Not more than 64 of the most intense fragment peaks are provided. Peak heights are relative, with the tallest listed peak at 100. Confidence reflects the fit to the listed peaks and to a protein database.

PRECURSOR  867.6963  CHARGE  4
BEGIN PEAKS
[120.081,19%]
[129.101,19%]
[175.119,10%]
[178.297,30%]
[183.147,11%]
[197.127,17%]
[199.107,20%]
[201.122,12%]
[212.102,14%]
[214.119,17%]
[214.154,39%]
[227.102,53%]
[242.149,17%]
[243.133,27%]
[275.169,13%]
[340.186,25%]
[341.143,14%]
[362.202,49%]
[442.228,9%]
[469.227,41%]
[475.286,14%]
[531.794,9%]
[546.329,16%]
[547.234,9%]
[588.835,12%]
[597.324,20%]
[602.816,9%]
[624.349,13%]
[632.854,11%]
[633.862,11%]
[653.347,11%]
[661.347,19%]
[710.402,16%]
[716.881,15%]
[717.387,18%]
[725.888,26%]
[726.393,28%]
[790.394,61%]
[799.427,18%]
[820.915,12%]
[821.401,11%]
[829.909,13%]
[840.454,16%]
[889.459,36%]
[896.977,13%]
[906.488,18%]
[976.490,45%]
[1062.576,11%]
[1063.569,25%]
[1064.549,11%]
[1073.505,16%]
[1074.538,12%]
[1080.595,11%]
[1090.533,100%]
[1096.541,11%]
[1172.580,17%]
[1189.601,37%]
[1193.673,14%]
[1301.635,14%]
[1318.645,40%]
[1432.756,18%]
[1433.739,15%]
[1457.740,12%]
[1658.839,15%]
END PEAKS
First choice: QILEKPIEELAEGFVNPELEVNSVEDAISGAK (0.99)
Mods: none
Chemical formula: C153H247N37O54
Backbone bonds with an ion: 16 of 31
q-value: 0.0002
Source protein: RNA binding S1 (MMP1127, Q6LY64)
Order taken from the database: Q1-I2, L3-E9, E12-G13, V15-L19, D26-A27, G30-K32
Matched peaks: imm(F) = 120.081, y1-H2O = 129.101, PE-CO internal = 199.107, y2-NH3 = 201.122, NP internal = 212.102, VN internal = 214.119, a2 = 214.154, PE internal = 227.102, b2 = 242.149, LE internal = 243.133, y3 = 275.169, PIE internal = 340.186, NPE internal = 341.143, y4 = 362.202, PIEE internal = 469.227, y5 = 475.286, b9-H2O^2+ = 531.794, b11-NH3^2+ = 624.349, b11^2+ = 632.854, PIEELA internal = 653.347, y7 = 661.347, b13-H2O^2+ = 716.881, b13-H2O^2+ M+1 = 717.387, b13^2+ = 725.888, b13^2+ M+1 = 726.393, y8 = 790.394, b14^2+ = 799.427, y9 = 889.459, b16-H2O^2+ = 896.977, y10 = 976.490, b9-H2O = 1062.576, b9-NH3 = 1063.569, y11-NH3 = 1073.505, b9 = 1080.595, y11 = 1090.533, y12-NH3 = 1172.580, y12 = 1189.601, b10 = 1193.673, y13 = 1318.645, b13-H2O = 1432.756, b13-NH3 = 1433.739

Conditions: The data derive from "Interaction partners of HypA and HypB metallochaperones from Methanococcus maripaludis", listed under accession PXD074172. The analysed material came from Methanococcus maripaludis. Strep-tagged bait proteins purified on Strep-Tactin resin; bait-containing fractions combined and processed (some as gel bands); LC-MS/MS on Orbitrap Fusion Lumos. Recorded for this sample: material: Strep-Tactin affinity-purified protein complexes. The protease here was trypsin. Instrument of acquisition: Orbitrap Fusion Lumos.